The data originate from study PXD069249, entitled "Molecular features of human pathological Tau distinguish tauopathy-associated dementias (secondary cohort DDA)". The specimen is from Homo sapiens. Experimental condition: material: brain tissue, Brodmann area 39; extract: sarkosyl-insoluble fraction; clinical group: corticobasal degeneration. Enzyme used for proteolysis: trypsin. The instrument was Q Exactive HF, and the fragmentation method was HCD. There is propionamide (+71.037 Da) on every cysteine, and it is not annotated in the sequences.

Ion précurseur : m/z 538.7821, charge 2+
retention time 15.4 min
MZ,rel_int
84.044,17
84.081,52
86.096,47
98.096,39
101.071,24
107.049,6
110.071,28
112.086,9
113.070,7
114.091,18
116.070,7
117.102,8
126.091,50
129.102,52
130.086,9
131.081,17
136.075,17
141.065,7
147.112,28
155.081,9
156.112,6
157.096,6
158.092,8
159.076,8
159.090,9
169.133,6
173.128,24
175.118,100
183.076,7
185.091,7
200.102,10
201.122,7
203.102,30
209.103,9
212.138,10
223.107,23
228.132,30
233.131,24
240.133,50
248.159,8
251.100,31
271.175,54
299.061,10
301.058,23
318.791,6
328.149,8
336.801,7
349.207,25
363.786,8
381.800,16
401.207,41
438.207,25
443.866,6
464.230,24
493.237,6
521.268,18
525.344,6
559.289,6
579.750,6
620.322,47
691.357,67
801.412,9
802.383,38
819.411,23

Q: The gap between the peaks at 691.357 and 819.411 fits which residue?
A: The spacing comes out at 128.054. That corresponds to glutamine (Q), residue mass 128.059.

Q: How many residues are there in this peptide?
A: The peptide is 11 residues long.

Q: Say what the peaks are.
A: 84.044 is imm. Q-NH3, 84.081 is imm. K-NH3, 101.071 is imm. Q, 129.102 is y_1-H2O, 130.086 is y_1-NH3, 131.081 is a_2, 141.065 is b_2-H2O, 147.112 is y_1, 159.076 is b_2, 228.132 is int AGV, 240.133 is b_3-H2O, 248.159 is y_2, 349.207 is y_3, 401.207 is y_8-H2O++, 464.230 is y_4, 620.322 is y_6, 691.357 is y_7, 801.412 is y_8-H2O, 802.383 is y_8-NH3, 819.411 is y_8

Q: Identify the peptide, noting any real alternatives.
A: GTVQAGVDTTK (0.99)

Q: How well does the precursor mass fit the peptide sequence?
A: The mass error is -1.2 ppm, as the calculated m/z is 538.7828.

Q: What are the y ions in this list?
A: y1, y2, y3, y4, y6, y7 and y8.

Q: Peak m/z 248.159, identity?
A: The ion y_2 accounts for m/z 248.159: the last 2 residues (TK), charge 1+.

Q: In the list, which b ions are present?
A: b2.